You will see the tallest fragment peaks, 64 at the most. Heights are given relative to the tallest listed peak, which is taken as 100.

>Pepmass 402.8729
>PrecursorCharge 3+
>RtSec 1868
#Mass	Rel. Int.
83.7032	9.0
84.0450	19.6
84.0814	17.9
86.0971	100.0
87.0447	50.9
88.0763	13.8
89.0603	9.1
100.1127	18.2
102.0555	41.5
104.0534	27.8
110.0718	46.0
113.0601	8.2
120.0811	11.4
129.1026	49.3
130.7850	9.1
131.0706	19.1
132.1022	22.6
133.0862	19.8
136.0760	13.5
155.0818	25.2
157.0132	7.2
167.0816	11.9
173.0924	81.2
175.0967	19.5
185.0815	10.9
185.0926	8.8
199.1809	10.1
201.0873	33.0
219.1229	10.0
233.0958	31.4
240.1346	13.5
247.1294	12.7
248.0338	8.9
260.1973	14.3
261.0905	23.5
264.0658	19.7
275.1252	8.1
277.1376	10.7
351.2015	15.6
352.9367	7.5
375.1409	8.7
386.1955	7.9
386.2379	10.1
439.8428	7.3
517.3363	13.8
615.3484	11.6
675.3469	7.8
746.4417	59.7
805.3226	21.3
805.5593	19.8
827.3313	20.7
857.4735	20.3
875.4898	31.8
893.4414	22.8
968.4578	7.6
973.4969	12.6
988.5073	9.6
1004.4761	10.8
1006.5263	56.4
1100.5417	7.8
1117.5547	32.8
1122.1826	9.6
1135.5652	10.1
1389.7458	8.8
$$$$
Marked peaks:
m/z 84.0450: immonium E-18
m/z 84.0814: immonium K-17
m/z 86.0971: immonium L/I
m/z 102.0555: immonium E
m/z 104.0534: immonium M
m/z 132.1022: y1
m/z 173.0924: a2
m/z 201.0873: b2
m/z 260.1973: y2
m/z 386.2379: KEK internal
m/z 517.3363: y4
m/z 746.4417: y6
m/z 857.4735: y7-18
m/z 875.4898: y7
m/z 988.5073: y8-18
m/z 1006.5263: y8
m/z 1117.5547: y9-18
m/z 1135.5652: y9
Possible sequences: {"AEMETQKEKI": 0.99}
Chemical formula: C50H87N13O19S | Error: +0.6 ppm | Share of listed intensity explained: 46% | Bonds covered: 7 of 9 | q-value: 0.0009 | From protein: Structural maintenance of chromosomes protein 4 (SMC4, Q9NTJ3) | Residues: 335-344 | Organism: Homo sapiens | Measured neutral mass: 1205.597 Da

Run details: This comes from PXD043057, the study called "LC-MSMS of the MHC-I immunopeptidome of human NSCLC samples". Species of origin: Homo sapiens. Recorded for this sample: material: lung tumor tissue; clinical group: non-small cell lung carcinoma; extract: MHC class I immunoprecipitation (W6/32), eluted peptides. The peptides were measured without protease digestion. Spectrometer: orbitrap.